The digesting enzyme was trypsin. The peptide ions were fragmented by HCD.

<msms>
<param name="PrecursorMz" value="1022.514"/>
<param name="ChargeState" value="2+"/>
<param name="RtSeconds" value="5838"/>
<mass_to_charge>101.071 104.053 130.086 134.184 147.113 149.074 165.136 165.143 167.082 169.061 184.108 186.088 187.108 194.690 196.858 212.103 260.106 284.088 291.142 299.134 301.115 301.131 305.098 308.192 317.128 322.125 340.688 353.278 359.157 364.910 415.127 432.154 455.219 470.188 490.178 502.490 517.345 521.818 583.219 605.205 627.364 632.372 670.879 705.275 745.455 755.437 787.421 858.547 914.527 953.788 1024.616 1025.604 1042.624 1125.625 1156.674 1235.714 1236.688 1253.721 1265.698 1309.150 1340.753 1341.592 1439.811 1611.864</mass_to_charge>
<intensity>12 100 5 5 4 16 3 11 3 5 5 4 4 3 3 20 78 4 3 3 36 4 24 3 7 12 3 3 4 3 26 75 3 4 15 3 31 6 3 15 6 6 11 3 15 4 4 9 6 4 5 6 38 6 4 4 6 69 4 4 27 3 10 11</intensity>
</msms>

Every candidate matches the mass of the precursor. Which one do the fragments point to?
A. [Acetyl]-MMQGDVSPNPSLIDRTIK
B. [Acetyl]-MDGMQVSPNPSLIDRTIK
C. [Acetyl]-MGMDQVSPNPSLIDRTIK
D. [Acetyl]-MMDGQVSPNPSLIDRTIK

A, namely [Acetyl]-MMQGDVSPNPSLIDRTIK. b and y ions matched in the spectrum: 17 for A, 14 for B, 14 for C and 15 for D.

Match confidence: 99%
Explained peaks: 101.071 -> immonium Q, 104.053 -> immonium M, 130.086 -> y1-NH3, 147.113 -> y1, 184.108 -> int. PN-CO, 186.088 -> int. QG, 187.108 -> int. VS, 212.103 -> int. PN, 260.106 -> int. MQ, 299.134 -> int. SPN, 301.115 -> int. QGD, 305.098 -> b2, 317.128 -> int. MQG, 359.157 -> int. GDVS, 432.154 -> int. MQGD, 490.178 -> b4, 517.345 -> y4, 521.818 -> y9++, 605.205 -> b5, 627.364 -> y11++, 632.372 -> y5, 670.879 -> y12++, 745.455 -> y6, 858.547 -> y7, 1024.616 -> y9-H2O, 1025.604 -> y9-NH3, 1042.624 -> y9, 1156.674 -> y10, 1235.714 -> y11-H2O, 1236.688 -> y11-NH3, 1253.721 -> y11, 1340.753 -> y12, 1439.811 -> y13, 1611.864 -> y15